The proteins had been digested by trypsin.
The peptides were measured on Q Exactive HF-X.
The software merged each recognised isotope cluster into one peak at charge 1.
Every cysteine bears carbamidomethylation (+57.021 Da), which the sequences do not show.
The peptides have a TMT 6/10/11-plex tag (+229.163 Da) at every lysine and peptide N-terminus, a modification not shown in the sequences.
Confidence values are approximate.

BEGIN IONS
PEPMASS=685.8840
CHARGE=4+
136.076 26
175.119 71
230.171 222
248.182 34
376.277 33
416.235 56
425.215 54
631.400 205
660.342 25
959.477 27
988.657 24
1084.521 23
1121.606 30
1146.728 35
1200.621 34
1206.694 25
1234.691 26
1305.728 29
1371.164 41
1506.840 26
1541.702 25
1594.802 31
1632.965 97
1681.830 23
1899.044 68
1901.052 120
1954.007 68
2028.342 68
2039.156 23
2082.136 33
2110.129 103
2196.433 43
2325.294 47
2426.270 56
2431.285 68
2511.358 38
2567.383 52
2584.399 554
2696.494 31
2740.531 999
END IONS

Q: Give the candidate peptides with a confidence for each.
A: ADSTKCLACESAKPGTK [firm, 99%]

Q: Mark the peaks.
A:
- whole tag, 230.171
- y1, 376.277
- b2, 416.235
- y4, 631.400
- y5, 988.657
- b6, 1121.606
- y7, 1146.728
- a7, 1206.694
- b7, 1234.691
- b8, 1305.728
- y10, 1506.840
- b10, 1594.802
- b11, 1681.830
- a13, 2082.136
- b13, 2110.129
- y15, 2325.294
- prec, 2740.531

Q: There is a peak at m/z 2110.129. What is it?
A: The peak at m/z 2110.129 comes from b13, that is, the first 13 residues (ADSTKCLACESAK), charge 1+.

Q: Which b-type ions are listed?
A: b2, b6, b7, b8, b10, b11 and b13.

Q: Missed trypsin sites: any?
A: Missed sites: 1, after K5.

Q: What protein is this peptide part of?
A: Nuclear pore complex protein Nup153 (NUP153, P49790), residues 866 to 882.